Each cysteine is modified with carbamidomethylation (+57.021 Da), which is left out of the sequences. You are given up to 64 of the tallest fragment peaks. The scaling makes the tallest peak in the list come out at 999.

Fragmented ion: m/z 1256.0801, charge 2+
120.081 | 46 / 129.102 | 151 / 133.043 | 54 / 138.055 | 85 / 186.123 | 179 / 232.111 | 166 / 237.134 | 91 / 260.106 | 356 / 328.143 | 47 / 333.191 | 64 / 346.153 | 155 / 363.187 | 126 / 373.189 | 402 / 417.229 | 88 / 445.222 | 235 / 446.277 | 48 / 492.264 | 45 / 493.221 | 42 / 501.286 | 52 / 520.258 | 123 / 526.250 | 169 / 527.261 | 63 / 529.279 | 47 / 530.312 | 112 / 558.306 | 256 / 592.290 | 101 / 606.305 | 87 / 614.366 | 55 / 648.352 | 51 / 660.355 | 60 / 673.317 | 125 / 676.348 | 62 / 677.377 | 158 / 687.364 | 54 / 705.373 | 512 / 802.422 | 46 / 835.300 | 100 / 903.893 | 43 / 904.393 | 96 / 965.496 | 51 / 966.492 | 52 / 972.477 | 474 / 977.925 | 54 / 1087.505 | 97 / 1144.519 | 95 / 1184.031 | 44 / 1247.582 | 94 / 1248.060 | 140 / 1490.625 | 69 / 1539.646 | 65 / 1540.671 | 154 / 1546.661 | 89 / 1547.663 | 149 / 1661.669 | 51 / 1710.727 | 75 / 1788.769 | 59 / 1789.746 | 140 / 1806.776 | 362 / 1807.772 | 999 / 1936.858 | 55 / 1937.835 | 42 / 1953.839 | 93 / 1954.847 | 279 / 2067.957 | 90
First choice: GKCVLFPYGGCQGN(deam)GNKFYSEK
Match confidence: 99%
Modifications: deamidation on N14
Monoisotopic mass: 2510.1359 Da
Bonds covered: 14 of 21
From protein: Protein AMBP (AMBP, P02760)
Protein positions: 310-331
Precursor neutral mass: 2510.146 Da
Explained peaks:
  705.373 b6
  972.477 y8
  373.189 internal-CVL
  1806.776 y16
  260.106 internal-CV
  558.306 b5
  445.222 b4
  186.123 b2
  526.250 y4
  232.111 internal-CV-CO
  677.377 a6
  346.153 b3
  129.102 y1-H2O
  1547.663 y14 isotope
  1789.746 y16-NH3
  363.187 y3
  673.317 y5
  520.258 internal-CVLF
  530.312 a5
  1087.505 y9
  1144.519 y10
  1953.839 y17
  1546.661 y14
  417.229 a4
  1710.727 b16
  1788.769 y16-H2O
  687.364 b6-H2O
  133.043 imm C(cam)
  966.492 b8 isotope
  501.286 internal-KCVL
  965.496 b8
  328.143 b3-H2O
  120.081 imm F
  802.422 b7
  903.893 y16++

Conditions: Source organism: Homo sapiens. Conditions of this sample: material: urine; clinical group: healthy; extract: protein fraction (ultrafiltration retentate, digested); fraction: fraction 7-9; method: LC-MS/MS, Q Exactive. Fragmentation technique: HCD.